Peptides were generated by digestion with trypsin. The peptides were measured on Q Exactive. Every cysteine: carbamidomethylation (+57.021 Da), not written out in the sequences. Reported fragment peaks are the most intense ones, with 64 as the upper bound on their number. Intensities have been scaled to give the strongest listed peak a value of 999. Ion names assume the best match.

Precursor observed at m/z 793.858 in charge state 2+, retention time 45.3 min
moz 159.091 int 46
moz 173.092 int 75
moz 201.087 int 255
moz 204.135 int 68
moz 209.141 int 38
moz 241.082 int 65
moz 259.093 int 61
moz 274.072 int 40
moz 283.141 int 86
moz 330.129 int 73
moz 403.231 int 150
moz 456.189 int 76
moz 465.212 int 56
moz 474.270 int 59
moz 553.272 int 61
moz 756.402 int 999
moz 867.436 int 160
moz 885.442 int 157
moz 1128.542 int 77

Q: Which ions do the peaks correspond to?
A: 204.135 (y(2) +GK); 403.231 (y(4) +AQ); 474.270 (y(5) +A); 756.402 (y(8) +PGQ); 885.442 (y(9) +E); 1128.542 (y(11) +GW); 201.087 (b(2) +AE); 330.129 (b(3) +E); 867.436 (y(9)-H2O); 173.092 (a(2)); 241.082 (int. EE-H2O); 259.093 (int. EE); 283.141 (int. PGQ); 553.272 (int. PGQAAQ); 159.091 (imm W)

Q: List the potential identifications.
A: AEEEGWEPGQAAQGK
Probability: 0.99
Runners-up: none in contention

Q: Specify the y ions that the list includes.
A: y2, y4, y5, y8, y9 and y11.

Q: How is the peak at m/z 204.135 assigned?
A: The identity of the m/z 204.135 peak is y(2): the last 2 residues (GK), charge 1+.

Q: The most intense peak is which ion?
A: At m/z 756.402 the ion is y(8), which denotes the last 8 residues (PGQAAQGK), charge 1+.

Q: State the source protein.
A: Uncharacterized protein (THAPSDRAFT_22547, B8C1S0, Thalassiosira pseudonana), residues 116 to 130.